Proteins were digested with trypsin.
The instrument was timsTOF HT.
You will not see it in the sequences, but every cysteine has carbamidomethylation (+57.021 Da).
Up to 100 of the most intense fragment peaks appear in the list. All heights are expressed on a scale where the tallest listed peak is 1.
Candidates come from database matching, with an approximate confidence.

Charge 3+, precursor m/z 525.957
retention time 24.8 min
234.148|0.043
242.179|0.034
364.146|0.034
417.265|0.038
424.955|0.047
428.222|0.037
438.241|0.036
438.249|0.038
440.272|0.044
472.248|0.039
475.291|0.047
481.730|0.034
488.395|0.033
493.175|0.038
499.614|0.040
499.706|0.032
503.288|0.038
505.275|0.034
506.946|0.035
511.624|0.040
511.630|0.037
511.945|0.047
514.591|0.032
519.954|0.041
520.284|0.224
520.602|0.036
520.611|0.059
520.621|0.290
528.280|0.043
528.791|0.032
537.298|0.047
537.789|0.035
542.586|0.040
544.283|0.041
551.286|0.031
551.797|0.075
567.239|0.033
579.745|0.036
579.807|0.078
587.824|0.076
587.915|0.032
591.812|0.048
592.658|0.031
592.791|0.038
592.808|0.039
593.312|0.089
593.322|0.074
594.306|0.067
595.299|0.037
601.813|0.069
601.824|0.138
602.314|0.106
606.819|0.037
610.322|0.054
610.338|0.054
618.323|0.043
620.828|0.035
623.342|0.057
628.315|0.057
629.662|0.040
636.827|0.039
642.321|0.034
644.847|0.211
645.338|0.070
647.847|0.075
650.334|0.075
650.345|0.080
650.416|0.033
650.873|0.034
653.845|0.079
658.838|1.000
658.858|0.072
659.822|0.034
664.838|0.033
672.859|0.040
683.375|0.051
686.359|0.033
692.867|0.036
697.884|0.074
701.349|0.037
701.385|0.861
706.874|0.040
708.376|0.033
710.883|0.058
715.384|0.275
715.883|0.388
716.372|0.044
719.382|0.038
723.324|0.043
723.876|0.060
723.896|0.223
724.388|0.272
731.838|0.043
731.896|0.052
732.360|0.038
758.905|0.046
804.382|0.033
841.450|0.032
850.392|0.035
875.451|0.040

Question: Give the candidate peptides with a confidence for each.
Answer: RIFSNTRPETNLK (0.98)

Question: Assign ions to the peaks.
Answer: b3 at 417.265; b7 2+ at 438.249; y4 at 475.291; precursor-H2O 3+ at 519.954; precursor-NH3 3+ at 520.284; precursor-NH3 3+ 13C at 520.621; y9-NH3 2+ at 528.280; b9 2+ at 551.286; b10-H2O 2+ at 592.808; b10-NH3 2+ at 593.312; b10 2+ at 601.813; y11-H2O 2+ at 644.847; y11-NH3 2+ at 645.338; b11-NH3 2+ at 650.334; y11 2+ at 653.845; b11 2+ at 658.838; y6-H2O at 683.375; y6 at 701.385; b12-NH3 2+ at 706.874; b12 2+ at 715.384; b12 2+ 13C at 715.883; b6 at 719.382

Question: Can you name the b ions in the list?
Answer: b3, b6, b7, b9, b10, b11 and b12.